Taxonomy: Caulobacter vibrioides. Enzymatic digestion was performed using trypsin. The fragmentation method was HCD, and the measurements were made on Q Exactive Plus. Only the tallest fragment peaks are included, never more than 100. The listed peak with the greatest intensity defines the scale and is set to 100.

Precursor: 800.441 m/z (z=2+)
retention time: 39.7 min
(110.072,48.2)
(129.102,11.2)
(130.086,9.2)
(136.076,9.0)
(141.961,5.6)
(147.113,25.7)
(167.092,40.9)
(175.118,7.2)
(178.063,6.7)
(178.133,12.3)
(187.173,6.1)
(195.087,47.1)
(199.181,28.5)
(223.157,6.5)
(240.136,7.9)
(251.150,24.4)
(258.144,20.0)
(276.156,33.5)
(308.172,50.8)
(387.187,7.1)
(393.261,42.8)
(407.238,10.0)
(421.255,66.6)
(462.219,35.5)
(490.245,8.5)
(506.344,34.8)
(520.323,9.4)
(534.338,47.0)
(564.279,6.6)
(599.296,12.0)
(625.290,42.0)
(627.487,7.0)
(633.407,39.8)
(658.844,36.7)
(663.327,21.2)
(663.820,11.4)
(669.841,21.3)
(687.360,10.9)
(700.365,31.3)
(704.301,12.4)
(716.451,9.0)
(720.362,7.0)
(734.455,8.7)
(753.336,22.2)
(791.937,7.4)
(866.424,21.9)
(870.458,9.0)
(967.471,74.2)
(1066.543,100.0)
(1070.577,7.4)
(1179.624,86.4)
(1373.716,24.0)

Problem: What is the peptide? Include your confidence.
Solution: LLGHLVTLQYGEEK (99%)

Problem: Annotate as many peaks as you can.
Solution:
- 110.072: imm H
- 129.102: y1-H2O
- 130.086: y1-NH3
- 136.076: imm Y
- 147.113: y1
- 167.092: internal GH-CO
- 195.087: internal GH
- 199.181: a2
- 223.157: internal HL-CO
- 251.150: internal HL
- 258.144: y2-H2O
- 276.156: y2
- 308.172: internal LGH
- 387.187: y3-H2O
- 393.261: a4
- 407.238: internal GHLV
- 421.255: b4
- 462.219: y4
- 506.344: a5
- 534.338: b5
- 625.290: y5
- 633.407: b6
- 658.844: y11^2+
- 687.360: y12^2+
- 716.451: b7-H2O
- 734.455: b7
- 753.336: y6
- 791.937: precursor-NH3^2+
- 866.424: y7
- 967.471: y8
- 1066.543: y9
- 1179.624: y10
- 1373.716: y12

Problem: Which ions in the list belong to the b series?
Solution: b4, b5, b6 and b7.

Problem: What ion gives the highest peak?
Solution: Ion y9 is the peak at m/z 1066.543: the last 9 residues (VTLQYGEEK), charge 1+.

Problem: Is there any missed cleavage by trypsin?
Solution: Zero missed sites.

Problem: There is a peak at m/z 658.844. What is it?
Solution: The identity of the m/z 658.844 peak is y11^2+: the last 11 residues (HLVTLQYGEEK), charge 2+.